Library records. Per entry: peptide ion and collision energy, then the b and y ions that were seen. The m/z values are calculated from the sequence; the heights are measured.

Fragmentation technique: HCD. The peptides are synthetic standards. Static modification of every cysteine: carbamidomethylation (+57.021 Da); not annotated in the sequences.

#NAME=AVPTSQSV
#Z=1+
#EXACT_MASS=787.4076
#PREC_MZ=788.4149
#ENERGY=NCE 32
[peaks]
118.086  20 y1
171.113  80 b2
205.118  40 y2
333.177  100 y3
420.209  90 y4
521.257  50 y5
584.304  20 b6
618.309  999 y6

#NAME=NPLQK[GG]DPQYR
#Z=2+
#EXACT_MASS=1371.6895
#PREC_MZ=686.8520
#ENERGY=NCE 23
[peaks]
175.119  120 y1
212.103  170 b2
325.187  330 b3
453.246  340 b4
524.762  120 y7^2
563.294  999 y4
581.304  749 y8^2
629.831  929 y9^2
695.383  380 b5
810.410  999 b6
920.458  500 y6
1048.517  599 y7

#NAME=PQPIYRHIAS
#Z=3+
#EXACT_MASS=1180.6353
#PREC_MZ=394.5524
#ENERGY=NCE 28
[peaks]
106.050  130 y1
177.087  110 y2
226.119  529 b2
378.214  30 b6^2
427.230  10 y4
430.243  10 y7^2
436.255  10 b4
446.743  999 b7^2
478.769  240 y8^2
503.285  130 b8^2
538.804  20 b9^2
583.331  20 y5
746.394  90 y6
755.420  30 b6
859.478  40 y7
892.479  50 b7

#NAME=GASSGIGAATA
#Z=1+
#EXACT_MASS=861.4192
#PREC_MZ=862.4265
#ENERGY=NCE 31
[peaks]
191.103  357 y2
360.151  585 b5
390.198  457 y5
473.235  999 b6
530.257  442 b7
601.294  885 b8
672.331  657 b9

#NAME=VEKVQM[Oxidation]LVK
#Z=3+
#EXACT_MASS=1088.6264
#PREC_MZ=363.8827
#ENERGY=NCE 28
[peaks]
147.113  999 y1
229.118  157 b2
246.181  385 y2
357.213  243 b3
359.265  214 y3
366.191  71 b6^2
367.217  29 y6^2
431.265  828 y7^2
456.282  29 b4
495.786  671 y8^2
506.301  285 y4
584.340  14 b5
634.359  571 y5
731.376  57 b6
733.428  828 y6
844.460  71 b7

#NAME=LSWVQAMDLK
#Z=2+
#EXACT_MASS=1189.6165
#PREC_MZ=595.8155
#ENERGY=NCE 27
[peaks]
147.113  80 y1
201.123  280 b2
260.197  280 y2
353.184  10 y6^2
375.224  140 y3
387.203  230 b3
402.718  20 y7^2
486.271  90 b4
495.758  380 y8^2
506.264  140 y4
539.273  50 y9^2
577.301  410 y5
614.330  20 b5
685.367  20 b6
705.360  999 y6
804.428  879 y7
816.407  10 b7
931.434  30 b8
990.508  509 y8
1077.540  370 y9